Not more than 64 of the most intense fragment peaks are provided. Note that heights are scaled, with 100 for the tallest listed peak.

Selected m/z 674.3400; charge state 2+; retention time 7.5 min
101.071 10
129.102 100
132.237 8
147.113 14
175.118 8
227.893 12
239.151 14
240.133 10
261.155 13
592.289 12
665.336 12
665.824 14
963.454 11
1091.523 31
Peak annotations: 101.07 is imm Q, 129.10 is y1-H2O, 147.11 is y1, 239.15 is b2-H2O, 240.13 is b2-NH3, 261.16 is y2, 592.29 is y5, 665.34 is prec-H2O++, 665.82 is prec-NH3++, 963.45 is y8, 1091.52 is y9
Top hit: KQQEELTETNK 99%
Modifications: none | Formula: C55H94N16O23 | Calculated mass: 1346.6678 Da | Mass error: -1.7 ppm | Matched intensity: 89% | Bond coverage: 5 of 10 | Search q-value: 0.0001 | Taxon: Myxococcus xanthus | Measured neutral mass: 1346.665 Da

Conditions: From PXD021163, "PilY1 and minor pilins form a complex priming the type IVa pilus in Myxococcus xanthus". The sample was prepared from Myxococcus xanthus DK 1622. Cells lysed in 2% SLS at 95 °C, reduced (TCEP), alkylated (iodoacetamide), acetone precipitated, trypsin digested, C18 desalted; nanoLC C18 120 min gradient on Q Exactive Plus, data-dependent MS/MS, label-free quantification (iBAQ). Experimental condition: strain: DK1622 derivative. Peptides were generated by digestion with trypsin.